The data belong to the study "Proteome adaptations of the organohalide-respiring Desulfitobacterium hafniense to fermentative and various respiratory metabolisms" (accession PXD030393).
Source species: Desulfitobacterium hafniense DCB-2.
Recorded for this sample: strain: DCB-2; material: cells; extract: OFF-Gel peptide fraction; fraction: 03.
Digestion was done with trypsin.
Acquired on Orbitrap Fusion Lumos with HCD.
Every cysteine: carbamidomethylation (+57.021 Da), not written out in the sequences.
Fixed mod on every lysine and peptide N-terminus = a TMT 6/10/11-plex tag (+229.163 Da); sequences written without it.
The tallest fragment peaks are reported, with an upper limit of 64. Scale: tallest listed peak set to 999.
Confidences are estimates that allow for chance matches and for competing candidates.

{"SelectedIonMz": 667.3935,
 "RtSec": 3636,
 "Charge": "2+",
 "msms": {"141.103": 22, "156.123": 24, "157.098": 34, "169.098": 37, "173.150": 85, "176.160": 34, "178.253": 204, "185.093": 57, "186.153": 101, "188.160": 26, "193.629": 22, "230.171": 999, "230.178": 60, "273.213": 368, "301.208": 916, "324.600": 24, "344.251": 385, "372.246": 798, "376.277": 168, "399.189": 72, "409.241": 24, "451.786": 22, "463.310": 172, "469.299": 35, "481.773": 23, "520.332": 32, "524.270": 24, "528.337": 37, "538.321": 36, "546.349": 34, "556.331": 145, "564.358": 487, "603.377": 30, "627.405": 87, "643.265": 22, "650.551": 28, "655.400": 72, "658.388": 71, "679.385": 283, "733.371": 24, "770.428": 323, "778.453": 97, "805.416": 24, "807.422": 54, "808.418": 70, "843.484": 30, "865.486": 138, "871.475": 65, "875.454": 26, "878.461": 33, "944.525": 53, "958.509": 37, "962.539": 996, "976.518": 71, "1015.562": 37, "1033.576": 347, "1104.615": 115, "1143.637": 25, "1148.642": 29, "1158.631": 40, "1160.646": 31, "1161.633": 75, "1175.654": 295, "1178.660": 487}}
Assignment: AADIEAASK
How sure: medium, 75%
Next best: none found
Precursor neutral mass: 1332.772 Da
Peak annotations:
| m/z | ion |
|---|---|
| 230.171 | tag ion |
| 273.213 | a1 |
| 301.208 | b1 |
| 344.251 | a2 |
| 372.246 | b2 |
| 376.277 | y1 |
| 463.310 | y2 |
| 481.773 | y7 2+ |
| 658.388 | precursor-H2O 2+ |
| 843.484 | a7 |
| 871.475 | b7 |
| 944.525 | y7-H2O |
| 958.509 | b8 |
| 962.539 | y7 |
| 1015.562 | y8-H2O |
| 1033.576 | y8 |